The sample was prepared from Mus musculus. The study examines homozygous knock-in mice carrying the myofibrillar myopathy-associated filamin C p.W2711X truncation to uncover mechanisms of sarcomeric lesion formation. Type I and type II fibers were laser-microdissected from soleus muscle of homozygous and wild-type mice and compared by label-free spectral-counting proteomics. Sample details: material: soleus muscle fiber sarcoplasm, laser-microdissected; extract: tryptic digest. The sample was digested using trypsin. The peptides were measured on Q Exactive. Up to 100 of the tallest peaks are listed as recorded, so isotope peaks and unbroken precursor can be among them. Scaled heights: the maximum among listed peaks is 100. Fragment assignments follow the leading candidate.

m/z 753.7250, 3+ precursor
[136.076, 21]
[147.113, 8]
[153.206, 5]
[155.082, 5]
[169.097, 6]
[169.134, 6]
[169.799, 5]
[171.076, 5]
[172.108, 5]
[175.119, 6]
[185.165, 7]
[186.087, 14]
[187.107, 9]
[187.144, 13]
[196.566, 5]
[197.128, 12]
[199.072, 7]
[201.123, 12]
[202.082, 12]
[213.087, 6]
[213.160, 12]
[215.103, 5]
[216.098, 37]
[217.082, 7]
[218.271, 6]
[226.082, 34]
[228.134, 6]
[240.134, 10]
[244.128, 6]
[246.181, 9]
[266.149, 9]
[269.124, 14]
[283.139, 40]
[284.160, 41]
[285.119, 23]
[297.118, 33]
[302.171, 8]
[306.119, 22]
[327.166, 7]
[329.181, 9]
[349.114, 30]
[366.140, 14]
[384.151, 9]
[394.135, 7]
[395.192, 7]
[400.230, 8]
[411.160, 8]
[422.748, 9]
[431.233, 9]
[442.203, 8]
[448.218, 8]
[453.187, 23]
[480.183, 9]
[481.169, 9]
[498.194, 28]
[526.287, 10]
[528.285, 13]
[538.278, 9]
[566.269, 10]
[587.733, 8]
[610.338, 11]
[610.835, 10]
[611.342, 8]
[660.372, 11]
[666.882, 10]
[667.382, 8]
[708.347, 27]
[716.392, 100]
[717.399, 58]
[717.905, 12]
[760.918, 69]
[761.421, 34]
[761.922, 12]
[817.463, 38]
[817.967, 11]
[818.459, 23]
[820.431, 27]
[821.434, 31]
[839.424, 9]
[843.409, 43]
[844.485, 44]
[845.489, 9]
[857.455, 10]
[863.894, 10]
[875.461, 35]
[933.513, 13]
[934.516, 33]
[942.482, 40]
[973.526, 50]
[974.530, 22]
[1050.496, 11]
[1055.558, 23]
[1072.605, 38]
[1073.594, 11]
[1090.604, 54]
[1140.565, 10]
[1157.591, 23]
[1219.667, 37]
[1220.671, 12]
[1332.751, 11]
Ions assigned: y1 +K 147.113, y2 +V 246.181, y7 716.392, y8 +K 844.485, y8++ 422.748, y9 +E 973.526, y10 +V 1072.605, y11 +F 1219.667, y11++ 610.338, y12 +L 1332.751, y12++ 666.882, y14++ +ST 760.918, y15++ +L 817.463, b2 +[-17.0265]-QN 226.082, b3 +A 297.118, b4 +N 411.160, b5 +S 498.194, y4-NH3++ 187.107, y10-NH3++ 528.285, b4-NH3 394.135, b5-H2O 480.183, b5-NH3 481.169, a3 269.124, int. GSV 244.128, int. LST-H2O 284.160, int. LST 302.171, int. PQT 327.166, int. SQL 329.181, y11++ isotope 610.835, y11++ 2nd isotope 611.342, y12++ isotope 667.382, y7 isotope 717.399, y14++ isotope 761.421, y14++ 2nd isotope 761.922, y15++ isotope 817.967, y8 isotope 845.489, y9 isotope 974.530, y11 isotope 1220.671
Candidates, best first:
1) [-17.0265]-QNANSQLSTLFVEKPQTGSVK: 0.99
Modified residues: cyclisation to pyroglutamate on the N-terminus | Formula: C98H159N27O34 | Calculated mass: 2258.1543 Da | Precursor error: -0.5 ppm | Intensity explained: 48% | Backbone bonds with an ion: 14 of 20 | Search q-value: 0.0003 | Source protein: Myosin-binding protein C, slow-type (Mybpc1, A0A571BEN1) | Organism: Mus musculus | Observed mass: 2258.153 Da